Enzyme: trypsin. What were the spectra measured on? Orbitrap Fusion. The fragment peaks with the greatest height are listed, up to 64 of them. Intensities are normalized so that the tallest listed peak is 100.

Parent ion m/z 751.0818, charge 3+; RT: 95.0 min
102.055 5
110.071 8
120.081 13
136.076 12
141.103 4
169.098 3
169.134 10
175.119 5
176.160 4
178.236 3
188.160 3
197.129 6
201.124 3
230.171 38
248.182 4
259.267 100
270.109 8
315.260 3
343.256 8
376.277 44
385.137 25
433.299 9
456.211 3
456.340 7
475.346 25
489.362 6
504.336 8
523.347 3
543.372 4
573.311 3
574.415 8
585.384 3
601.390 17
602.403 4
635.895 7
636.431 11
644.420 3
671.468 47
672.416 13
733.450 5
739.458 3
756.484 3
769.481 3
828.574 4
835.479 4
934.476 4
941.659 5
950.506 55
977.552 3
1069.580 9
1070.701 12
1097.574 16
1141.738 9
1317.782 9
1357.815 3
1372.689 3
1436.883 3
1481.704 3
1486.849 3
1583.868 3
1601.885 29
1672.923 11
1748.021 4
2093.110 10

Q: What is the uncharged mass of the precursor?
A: By the relation M = (m/z − 1.00728) × 3, M is 2250.224 Da.

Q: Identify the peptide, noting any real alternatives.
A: (+229.16)-LLSEYDFPGDDVPVVK(+229.16)
How sure: firm

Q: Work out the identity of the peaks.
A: 376.28 (y1); 475.35 (y2); 574.42 (y3); 671.47 (y4); 343.26 (b1); 456.34 (b2); 543.37 (b3); 672.42 (b4); 835.48 (b5); 950.51 (b6); 1097.57 (b7); 1481.70 (b11); 315.26 (a1); 644.42 (a4); 1069.58 (a7); 270.11 (PGD internal); 385.14 (PGDD internal); 102.06 (imm E); 120.08 (imm F); 136.08 (imm Y); 230.17 (tag ion)

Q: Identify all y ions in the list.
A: y1, y2, y3 and y4.